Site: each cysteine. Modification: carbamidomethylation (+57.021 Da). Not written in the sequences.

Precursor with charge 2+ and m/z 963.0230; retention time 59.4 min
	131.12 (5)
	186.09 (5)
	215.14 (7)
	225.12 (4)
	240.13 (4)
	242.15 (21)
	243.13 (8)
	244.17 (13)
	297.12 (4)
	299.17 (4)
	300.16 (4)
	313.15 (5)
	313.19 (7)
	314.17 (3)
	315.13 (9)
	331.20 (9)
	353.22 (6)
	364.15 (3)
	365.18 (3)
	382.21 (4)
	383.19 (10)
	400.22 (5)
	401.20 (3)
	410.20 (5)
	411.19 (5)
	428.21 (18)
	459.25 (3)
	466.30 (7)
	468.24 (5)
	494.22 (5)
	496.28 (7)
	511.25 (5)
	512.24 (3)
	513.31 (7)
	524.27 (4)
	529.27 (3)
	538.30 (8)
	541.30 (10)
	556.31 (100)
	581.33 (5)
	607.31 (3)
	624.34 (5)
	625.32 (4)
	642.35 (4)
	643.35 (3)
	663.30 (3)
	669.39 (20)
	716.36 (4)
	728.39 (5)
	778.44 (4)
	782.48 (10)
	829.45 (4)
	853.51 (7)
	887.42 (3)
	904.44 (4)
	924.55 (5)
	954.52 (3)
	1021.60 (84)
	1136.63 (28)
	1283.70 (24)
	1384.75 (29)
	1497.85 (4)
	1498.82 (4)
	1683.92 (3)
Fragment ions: 244.17: y2 +PK, 331.20: y3 +S, 459.25: y5 +GA, 556.31: y6 +P, 669.39: y7 +L, 782.48: y8 +L, 853.51: y9 +A, 924.55: y10 +A, 1021.60: y11 +P, 1136.63: y12 +D, 1283.70: y13 +F, 1384.75: y14 +T, 242.15: b2 +LQ, 313.19: b3 +A, 428.21: b4 +N(+0.98), 541.30: b5 +L, 642.35: b6 +T, 904.44: b8 +FD, 314.17: y3-17, 538.30: y6-18, 225.12: b2-17, 410.20: b4-18, 411.19: b4-17, 524.27: b5-17, 624.34: b6-18, 625.32: b6-17, 887.42: b8-17, 400.22: a4, 513.31: a5, 954.52: precursor-17^2, 215.14: int. LT, 240.13: int. PAA, 300.16: int. AN(+0.98)L, 313.15: int. PGAS, 315.13: int. QAN(+0.98), 353.22: int. PAAL, 364.15: int. TFD, 401.20: int. AN(+0.98)LT, 466.30: int. PAALL
Best match: LQAN(+0.98)LTFDPAALLPGASPK (confidence 85%); else LQ(+0.98)ANLTFDPAALLPGASPK (confidence 10%)
Localization is not certain.
Theoretical neutral mass: 1924.0306 Da
Matched intensity: 82%
From protein: CapZ-interacting protein (RCSD1, Q6JBY9)
Neutral mass: 1924.031 Da
Residues the ladder does not order: L1-Q2, G15-A16, P18-K19

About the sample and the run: The biological source of the sample is Homo sapiens. enzyme=trypsin. Ion dissociation was performed by HCD.